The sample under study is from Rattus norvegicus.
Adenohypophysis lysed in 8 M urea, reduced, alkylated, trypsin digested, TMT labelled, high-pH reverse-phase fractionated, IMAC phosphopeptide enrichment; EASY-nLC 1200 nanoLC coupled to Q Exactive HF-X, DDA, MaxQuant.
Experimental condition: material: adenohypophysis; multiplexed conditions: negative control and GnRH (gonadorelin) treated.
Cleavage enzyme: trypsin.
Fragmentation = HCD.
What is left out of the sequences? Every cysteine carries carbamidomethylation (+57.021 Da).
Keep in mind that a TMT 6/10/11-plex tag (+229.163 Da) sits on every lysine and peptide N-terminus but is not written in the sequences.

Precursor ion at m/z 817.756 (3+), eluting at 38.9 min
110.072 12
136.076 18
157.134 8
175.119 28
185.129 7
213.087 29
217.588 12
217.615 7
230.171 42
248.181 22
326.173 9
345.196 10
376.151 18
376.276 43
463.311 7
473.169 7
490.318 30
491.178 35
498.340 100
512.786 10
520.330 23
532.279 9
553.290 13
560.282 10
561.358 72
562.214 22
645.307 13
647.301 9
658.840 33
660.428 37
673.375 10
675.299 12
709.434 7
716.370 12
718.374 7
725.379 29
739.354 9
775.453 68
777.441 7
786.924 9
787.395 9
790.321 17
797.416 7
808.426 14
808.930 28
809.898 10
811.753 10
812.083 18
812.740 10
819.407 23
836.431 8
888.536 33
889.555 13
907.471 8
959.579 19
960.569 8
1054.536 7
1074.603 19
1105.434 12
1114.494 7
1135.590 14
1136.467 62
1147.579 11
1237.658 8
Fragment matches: [(175.119, "y1 +R"), (553.290, "y5"), (512.786, "y9²⁺"), (658.840, "y11²⁺ +YE"), (808.426, "y14²⁺ +ALD"), (345.196, "b1 +D"), (560.282, "b3 +SQ"), (673.375, "b4 +L"), (836.431, "b5 +Y"), (907.471, "b6 +A"), (1135.590, "b8 +LD"), (819.407, "b5-NH3"), (811.753, "prec-H2O³⁺"), (812.083, "prec-NH3³⁺"), (110.072, "immonium H"), (136.076, "immonium Y"), (230.171, "cleaved tag")]
Candidates, best first:
  DSQLYALDYETLTRPHSGR - 0.99
PTMs: only the fixed ones | Molecular formula: C104[13C]4H168N29[15N]O35 | Calculated monoisotopic mass: 2450.2393 Da | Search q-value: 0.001 | Neutral mass: 2450.246 Da | Stretches of unproven order: S2-Q3, L7-D8, Y9-E10, T11-R14, P15-G18